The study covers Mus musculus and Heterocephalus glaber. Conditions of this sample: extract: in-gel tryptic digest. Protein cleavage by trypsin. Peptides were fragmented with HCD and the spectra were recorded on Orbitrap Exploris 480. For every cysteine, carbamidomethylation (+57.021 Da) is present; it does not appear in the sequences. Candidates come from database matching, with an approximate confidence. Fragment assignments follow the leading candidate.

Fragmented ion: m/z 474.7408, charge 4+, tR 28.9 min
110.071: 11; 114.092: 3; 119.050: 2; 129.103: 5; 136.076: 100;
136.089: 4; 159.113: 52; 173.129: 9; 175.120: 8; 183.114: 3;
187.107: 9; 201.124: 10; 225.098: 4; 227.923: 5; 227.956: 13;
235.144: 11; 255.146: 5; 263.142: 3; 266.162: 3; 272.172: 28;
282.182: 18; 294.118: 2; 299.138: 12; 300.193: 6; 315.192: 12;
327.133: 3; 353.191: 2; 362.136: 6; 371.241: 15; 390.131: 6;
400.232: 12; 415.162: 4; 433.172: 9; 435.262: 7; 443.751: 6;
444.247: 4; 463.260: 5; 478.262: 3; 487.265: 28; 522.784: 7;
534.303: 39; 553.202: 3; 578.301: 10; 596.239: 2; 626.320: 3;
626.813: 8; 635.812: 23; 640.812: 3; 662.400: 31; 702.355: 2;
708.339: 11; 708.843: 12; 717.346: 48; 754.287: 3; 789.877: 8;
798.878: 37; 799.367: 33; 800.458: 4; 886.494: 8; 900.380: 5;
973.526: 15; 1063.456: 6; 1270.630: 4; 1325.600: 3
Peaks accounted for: 175.120 y1 +R, 272.172 y2 +P, 371.241 y3 +V, 534.303 y4 +Y, 662.400 y5 +K, 400.232 y6++ +H, 886.494 y7 +S, 443.751 y7++, 973.526 y8 +S, 487.265 y8++, 522.784 y9++ +A, 1270.630 y11 +N(-nh3)E, 635.812 y11++, 717.346 y12++ +Y, 798.878 y13++ +Y, 201.124 b2 +IS, 300.193 b3 +V, 463.260 b4 +Y, 626.320 b5 +Y, 255.146 y2-NH3, 478.262 y8-H2O++, 578.301 y10-H2O++, 626.813 y11-H2O++, 708.339 y12-H2O++, 789.877 y13-H2O++, 183.114 b2-H2O, 282.182 b3-H2O, 173.129 a2, 435.262 a4, 159.113 int(SV-CO), 187.107 int(SV), 225.098 int(SH), 235.144 int(VY-CO), 263.142 int(VY), 266.162 int(HK), 299.138 int(YY-CO), 327.133 int(YY), 390.131 int(YN(-nh3)E), 110.071 immonium H, 136.076 immonium Y, 708.843 y12-H2O++ isotope
Proposed peptides:
#1 ISVYYN(-nh3)EASSHKYVPR 75%
#2 none of these 25%
Observed mass: 1894.934 Da